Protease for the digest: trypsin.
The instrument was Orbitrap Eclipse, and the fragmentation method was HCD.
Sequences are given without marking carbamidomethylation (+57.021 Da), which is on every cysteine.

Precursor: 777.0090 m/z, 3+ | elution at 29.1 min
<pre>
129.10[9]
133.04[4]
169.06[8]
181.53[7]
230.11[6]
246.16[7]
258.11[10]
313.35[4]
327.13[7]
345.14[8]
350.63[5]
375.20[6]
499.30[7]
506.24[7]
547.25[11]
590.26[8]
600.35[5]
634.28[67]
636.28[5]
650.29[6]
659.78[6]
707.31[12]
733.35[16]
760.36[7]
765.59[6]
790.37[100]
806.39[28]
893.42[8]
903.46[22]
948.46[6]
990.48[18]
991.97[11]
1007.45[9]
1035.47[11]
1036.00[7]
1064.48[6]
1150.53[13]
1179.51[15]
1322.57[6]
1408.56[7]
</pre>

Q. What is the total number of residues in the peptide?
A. A total of 23 residues.

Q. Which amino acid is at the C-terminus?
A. Arginine, symbol R.

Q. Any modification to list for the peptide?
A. None.

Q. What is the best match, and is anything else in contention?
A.
1. ARYDSGGVSNGDCSLGVSGDEAR (confidence 0.99)

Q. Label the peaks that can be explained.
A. {"Imm-C(cam)": 133.04, "y2": 246.16, "y3": 375.20, "b4": 506.24, "y5": 547.25, "b12^2": 590.26, "y6": 634.28, "b6": 650.29, "b7": 707.31, "y7": 733.35, "y8": 790.37, "b8": 806.39, "b9": 893.42, "y9": 903.46, "y10": 990.48, "b10": 1007.45, "b11": 1064.48, "y11": 1150.53, "b12": 1179.51, "y13": 1322.57, "b14-H2O": 1408.56}

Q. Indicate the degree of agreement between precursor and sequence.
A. The theoretical value, m/z 777.0085, yields a relative error of +0.6 ppm.

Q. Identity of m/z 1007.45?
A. You are looking at b10 at m/z 1007.45, which corresponds to the first 10 residues (ARYDSGGVSN), charge 1+.

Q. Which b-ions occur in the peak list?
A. b4, b6, b7, b8, b9, b10, b11 and b12.